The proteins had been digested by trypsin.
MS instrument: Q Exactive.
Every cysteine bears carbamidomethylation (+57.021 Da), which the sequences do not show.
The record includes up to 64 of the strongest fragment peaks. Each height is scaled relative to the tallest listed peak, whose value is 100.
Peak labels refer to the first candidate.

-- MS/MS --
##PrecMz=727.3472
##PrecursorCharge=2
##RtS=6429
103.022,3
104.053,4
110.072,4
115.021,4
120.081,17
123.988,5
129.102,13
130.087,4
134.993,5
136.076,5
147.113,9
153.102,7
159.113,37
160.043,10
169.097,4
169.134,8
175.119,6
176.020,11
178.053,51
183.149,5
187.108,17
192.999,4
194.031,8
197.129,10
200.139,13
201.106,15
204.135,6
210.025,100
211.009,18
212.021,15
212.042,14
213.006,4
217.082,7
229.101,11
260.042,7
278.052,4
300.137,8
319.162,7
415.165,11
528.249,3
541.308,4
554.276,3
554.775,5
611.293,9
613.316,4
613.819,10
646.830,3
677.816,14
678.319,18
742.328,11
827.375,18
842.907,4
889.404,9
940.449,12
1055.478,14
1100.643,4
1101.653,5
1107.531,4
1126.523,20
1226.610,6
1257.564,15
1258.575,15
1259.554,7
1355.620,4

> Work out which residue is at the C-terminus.
Arginine, i.e. R.

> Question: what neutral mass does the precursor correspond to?
Subtract 1.00728 from the m/z and multiply the result by 2: 1452.680 Da.

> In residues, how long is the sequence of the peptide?
12 residues in total.

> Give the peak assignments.
175.119 = y(1) +R; 611.293 = y(4) +ICY; 827.375 = y(6) +TD; 940.449 = y(7) +I; 1055.478 = y(8) +D; 528.249 = y(8)^2; 1126.523 = y(9) +A; 1257.564 = y(10) +M; 677.816 = y(11)^2 +P; 197.129 = b(2) +VP; 169.134 = a(2); 104.053 = imm(M); 136.076 = imm(Y); 678.319 = y(11)^2+i; 1258.575 = y(10)+i

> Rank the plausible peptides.
VPMADITDICYR
Probability: 0.99

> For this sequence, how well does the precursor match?
Theory gives m/z 727.3443; the error is then +3.9 ppm.

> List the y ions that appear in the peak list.
y1, y4, y6, y7, y8, y9, y10 and y11.